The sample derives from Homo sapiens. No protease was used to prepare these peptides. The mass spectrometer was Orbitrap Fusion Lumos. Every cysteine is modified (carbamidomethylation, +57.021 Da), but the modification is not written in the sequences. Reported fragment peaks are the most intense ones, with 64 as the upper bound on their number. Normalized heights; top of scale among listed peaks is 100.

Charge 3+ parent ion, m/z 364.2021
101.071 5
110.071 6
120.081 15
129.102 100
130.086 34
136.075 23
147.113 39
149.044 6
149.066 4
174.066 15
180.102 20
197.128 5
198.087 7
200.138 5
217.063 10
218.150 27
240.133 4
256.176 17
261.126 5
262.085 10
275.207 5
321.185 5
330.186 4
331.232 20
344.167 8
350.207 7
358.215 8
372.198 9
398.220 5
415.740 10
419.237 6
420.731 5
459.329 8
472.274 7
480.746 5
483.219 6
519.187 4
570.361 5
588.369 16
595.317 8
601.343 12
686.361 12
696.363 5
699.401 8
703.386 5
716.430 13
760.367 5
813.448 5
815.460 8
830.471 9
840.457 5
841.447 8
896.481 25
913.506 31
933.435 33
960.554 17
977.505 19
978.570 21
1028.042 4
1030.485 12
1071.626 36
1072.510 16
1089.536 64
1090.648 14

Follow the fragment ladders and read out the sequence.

Taking the precursor at m/z 364.2021 with its charge of 3+, we get a neutral mass of 1089.584 Da.

Starting from water plus a proton (19.018), the y series reads from the C-terminus:
y1 147.113: +128.095 = K
y2 218.150: +71.037 = A
y3 331.232: +113.082 = L/I
y4 459.329: +128.097 = K
y5 588.369: +129.040 = E
y6 716.430: +128.061 = Q
y7 830.471: +114.041 = N
y8 977.505: +147.034 = M(+15.99)
Gap between the last y ion and the whole peptide (MH+): 113.09 = L/I

b ions in order from the N-terminus, measured from a proton (1.007):
b2 261.126: +260.119 = a gap (could be L/I + M(+15.99), or P + Y, in either order)
b 760.367: +499.241 = a gap (residues unknown)
Delta (MH+ - H2O - last b): 312.21 = perhaps R + R

IM(ox)NQEKLAK matches; calculated mass 1089.585 Da. The mass differences alone cannot distinguish L from I.

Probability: 0.99
Fragment assignments: immonium Q 101.071, y1-H2O 129.102, y1-NH3 130.086, y1 147.113, b2-CH4SO 197.128, y2-H2O 200.138, y2 218.150, b2 261.126, y3 331.232, y6-NH3++ 350.207, y7++ 415.740, y4 459.329, y8-NH3++ 480.746, int M(ox)NQE 519.187, y5-H2O 570.361, y5 588.369, b6-CH4SO 696.363, y6-NH3 699.401, y6 716.430, b6 760.367, y7-NH3 813.448, y7 830.471, y8-CH4SO 913.506, y8 977.505